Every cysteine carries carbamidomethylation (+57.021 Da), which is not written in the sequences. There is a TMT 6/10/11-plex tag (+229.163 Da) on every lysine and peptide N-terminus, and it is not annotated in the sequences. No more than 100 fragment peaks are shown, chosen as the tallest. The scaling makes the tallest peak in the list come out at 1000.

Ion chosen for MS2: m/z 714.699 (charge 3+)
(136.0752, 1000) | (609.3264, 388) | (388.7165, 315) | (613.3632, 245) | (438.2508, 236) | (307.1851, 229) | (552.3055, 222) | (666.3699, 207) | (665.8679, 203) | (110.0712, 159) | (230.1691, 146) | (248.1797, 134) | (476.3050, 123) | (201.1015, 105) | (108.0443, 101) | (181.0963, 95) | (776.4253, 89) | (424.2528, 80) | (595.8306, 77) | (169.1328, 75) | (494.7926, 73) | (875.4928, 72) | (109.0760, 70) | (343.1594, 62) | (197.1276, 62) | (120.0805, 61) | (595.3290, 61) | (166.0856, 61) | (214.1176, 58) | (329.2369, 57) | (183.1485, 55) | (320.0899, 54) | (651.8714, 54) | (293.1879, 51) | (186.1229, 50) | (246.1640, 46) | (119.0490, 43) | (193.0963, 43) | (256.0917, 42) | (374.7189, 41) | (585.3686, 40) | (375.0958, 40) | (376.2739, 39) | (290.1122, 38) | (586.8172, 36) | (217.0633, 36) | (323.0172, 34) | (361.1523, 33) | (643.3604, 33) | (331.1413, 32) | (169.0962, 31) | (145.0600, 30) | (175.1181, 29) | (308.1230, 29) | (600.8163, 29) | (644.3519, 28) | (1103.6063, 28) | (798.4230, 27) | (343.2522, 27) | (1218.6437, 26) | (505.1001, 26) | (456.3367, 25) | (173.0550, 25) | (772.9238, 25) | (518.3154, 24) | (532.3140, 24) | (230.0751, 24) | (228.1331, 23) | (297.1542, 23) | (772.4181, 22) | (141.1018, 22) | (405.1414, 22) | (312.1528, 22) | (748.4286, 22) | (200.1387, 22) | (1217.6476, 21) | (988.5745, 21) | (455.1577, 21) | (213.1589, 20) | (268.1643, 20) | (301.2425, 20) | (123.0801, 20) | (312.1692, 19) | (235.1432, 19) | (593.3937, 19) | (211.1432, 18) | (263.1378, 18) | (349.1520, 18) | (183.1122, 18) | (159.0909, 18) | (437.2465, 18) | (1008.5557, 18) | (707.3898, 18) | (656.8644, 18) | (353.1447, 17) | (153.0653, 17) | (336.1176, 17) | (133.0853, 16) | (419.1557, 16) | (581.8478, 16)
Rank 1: VFHYVLDNLVNVM(ox)NGY [99%]
PTMs: oxidation on M13 | Theoretical neutral mass: 2141.0819 Da | Explained intensity: 66% | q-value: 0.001 | Species: Mus musculus | Observed mass: 2141.075 Da | Cleavage: one end was not made by the enzyme | Order not shown by the fragments: V10-N11, V12-M13, N14-Y16
Peaks accounted for: {"136.0752": "immonium Y", "609.3264": "b8 2+", "388.7165": "b4 2+", "613.3632": "b3", "438.2508": "b5 2+", "307.1851": "b3 2+", "552.3055": "b7 2+", "666.3699": "b9 2+ iso1", "665.8679": "b9 2+", "110.0712": "immonium H", "230.1691": "tag ion", "476.3050": "b2", "776.4253": "b4", "494.7926": "b6 2+", "875.4928": "b5", "343.1594": "internal LDN", "120.0805": "immonium F", "214.1176": "internal VN", "329.2369": "b1", "186.1229": "internal VN-CO", "585.3686": "a3", "361.1523": "internal NVM(ox)", "600.8163": "b8-NH3 2+", "1103.6063": "b7", "1218.6437": "b8 iso1", "772.9238": "b11 2+ iso1", "230.0751": "internal DN", "228.1331": "internal NL", "772.4181": "b11 2+", "748.4286": "a4", "200.1387": "internal NL-CO", "1217.6476": "b8", "988.5745": "b6", "213.1589": "internal VL", "301.2425": "a1", "235.1432": "internal YV-CO", "263.1378": "internal YV", "656.8644": "b9-H2O 2+", "353.1447": "y3", "336.1176": "y3-NH3"}

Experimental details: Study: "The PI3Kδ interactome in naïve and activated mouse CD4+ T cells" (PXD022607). Source species: Mus musculus. Sample conditions: material: CD4+ T cell blasts; extract: streptavidin affinity purification; mixed: p110δ-AviTag vs control pull-down, unstimulated vs TCR-stimulated. Digestion of the proteins employed trypsin. Fragment spectra were generated by HCD and measured on Q Exactive Plus.